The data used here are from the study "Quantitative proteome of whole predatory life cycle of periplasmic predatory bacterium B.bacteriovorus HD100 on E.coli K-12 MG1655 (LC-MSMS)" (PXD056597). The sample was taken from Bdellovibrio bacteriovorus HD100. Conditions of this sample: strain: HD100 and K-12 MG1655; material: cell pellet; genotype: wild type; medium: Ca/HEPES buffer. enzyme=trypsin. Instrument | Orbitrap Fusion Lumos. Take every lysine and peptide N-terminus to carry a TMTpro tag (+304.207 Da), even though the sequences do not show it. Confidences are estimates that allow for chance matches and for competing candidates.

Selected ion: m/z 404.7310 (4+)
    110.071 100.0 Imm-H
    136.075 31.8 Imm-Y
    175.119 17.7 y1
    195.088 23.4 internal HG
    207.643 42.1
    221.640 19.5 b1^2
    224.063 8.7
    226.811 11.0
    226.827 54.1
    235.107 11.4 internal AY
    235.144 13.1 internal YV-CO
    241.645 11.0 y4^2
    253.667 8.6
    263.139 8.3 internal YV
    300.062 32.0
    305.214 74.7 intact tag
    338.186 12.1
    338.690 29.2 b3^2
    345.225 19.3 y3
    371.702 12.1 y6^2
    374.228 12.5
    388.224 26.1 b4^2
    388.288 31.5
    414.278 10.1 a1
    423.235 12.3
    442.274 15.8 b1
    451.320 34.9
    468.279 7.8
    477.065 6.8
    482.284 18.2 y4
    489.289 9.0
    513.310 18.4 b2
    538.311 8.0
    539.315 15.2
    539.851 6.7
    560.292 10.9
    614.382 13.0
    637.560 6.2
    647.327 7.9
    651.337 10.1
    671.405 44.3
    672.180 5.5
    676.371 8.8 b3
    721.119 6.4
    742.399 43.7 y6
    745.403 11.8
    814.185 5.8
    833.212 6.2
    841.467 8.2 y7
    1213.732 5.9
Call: HAYVVPYHGLR (99%)
Theoretical neutral mass: 1614.8955 Da
Error: -0.4 ppm
Explained intensity: 54%
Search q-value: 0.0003
Source protein: UDP-3-O-acyl-N-acetylglucosamine deacetylase (lpxC, Q6MKC0)
Observed mass: 1614.895 Da
Residues the ladder does not order: P6-Y7, G9-L10